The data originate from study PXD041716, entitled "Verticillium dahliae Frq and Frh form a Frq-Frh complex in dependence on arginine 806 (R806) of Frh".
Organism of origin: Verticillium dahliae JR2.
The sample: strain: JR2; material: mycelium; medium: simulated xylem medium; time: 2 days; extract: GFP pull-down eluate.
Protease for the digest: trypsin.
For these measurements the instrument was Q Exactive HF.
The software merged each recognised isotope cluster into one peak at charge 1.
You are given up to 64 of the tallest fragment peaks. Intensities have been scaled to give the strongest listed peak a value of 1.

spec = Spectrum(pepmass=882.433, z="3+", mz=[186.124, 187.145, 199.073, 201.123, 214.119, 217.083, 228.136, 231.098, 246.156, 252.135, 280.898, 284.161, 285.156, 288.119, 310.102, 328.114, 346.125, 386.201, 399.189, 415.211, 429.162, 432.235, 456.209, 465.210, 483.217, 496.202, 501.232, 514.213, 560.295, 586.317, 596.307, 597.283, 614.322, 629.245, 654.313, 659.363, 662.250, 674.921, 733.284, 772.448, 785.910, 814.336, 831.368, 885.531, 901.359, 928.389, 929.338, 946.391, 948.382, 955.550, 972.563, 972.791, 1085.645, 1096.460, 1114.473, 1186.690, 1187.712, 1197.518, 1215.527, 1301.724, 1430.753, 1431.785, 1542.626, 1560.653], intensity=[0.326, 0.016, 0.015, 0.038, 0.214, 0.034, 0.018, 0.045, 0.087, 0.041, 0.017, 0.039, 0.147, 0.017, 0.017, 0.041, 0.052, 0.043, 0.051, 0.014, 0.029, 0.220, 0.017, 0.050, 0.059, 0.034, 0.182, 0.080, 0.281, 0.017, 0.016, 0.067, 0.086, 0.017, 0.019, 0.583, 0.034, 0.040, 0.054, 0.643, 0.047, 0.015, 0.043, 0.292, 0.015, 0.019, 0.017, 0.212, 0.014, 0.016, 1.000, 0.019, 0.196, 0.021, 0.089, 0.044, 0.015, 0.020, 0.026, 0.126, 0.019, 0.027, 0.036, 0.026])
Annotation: 972.56 (y8), 772.45 (y6), 659.36 (y5), 186.12 (a2), 885.53 (y7), 560.30 (y4), 432.24 (y3), 214.12 (b2), 946.39 (b9), 1085.65 (y9), 501.23 (b5), 285.16 (b3), 1301.72 (y11), 246.16 (y2), 514.21 (int PATED), 483.22 (b5-H2O), 346.13 (int TED), 399.19 (int PATE), 231.10 (int TE), 1186.69 (y10), 831.37 (b8), 386.20 (b4), 328.11 (int TED-H2O), 201.12 (int IS), 1542.63 (b15-H2O), 217.08 (int TD), 1215.53 (b12), 1560.65 (b15), 1197.52 (b12-H2O), 928.39 (b9-H2O), 1430.75 (y12), 228.14 (int VQ), 288.12 (int ATD), 596.31 (b6-H2O), 199.07 (int TD-H2O), 415.21 (y3-NH3)
Candidate peptides:
1. (cam)-GVATDLGC(cam)DPATEDTISLIVQWAR, 70%
Precursor neutral mass: 2644.277 Da